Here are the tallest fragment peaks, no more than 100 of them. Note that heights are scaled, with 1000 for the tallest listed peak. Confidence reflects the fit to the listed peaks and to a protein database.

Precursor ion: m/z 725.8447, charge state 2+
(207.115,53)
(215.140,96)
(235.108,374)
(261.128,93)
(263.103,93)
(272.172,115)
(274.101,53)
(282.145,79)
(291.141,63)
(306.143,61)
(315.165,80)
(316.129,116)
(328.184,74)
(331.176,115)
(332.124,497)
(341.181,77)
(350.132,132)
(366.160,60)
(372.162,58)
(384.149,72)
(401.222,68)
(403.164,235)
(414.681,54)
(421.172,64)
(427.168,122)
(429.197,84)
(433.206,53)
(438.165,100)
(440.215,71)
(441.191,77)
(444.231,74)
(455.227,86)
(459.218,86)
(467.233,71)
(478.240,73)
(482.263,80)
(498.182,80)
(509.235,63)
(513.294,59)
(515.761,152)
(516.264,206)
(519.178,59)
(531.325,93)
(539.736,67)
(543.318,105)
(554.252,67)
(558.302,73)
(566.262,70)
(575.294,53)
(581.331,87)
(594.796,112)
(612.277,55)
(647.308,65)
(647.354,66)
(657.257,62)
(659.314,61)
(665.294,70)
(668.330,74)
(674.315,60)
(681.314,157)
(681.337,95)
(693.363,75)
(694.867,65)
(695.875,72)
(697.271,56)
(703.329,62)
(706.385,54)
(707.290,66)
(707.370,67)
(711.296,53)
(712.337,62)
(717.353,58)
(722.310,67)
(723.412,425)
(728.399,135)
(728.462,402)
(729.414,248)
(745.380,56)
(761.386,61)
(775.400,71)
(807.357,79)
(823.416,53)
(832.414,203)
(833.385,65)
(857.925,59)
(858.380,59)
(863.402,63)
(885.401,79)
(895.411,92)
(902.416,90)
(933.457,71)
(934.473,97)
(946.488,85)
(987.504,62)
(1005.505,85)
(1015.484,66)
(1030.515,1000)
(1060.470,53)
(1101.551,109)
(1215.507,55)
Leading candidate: DFSAPTGEDRLDK, 99%
Intensity explained: 32%
Identified fragments:
235.108 → a2
263.103 → b2
306.143 → int(FSA)
332.124 → b3-H2O
350.132 → b3
403.164 → b4-H2O
421.172 → b4
467.233 → y8^2
515.761 → y9^2
531.325 → y4
594.796 → y11^2
668.330 → y12^2
775.400 → y6
832.414 → y7
933.457 → y8
1030.515 → y9
1101.551 → y10

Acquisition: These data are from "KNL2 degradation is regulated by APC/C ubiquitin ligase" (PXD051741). Sample origin: Arabidopsis thaliana. Sample details: extract: IgG bead affinity purification, in-gel tryptic digest. Protease for the digest: trypsin. Instrument of acquisition: maXis.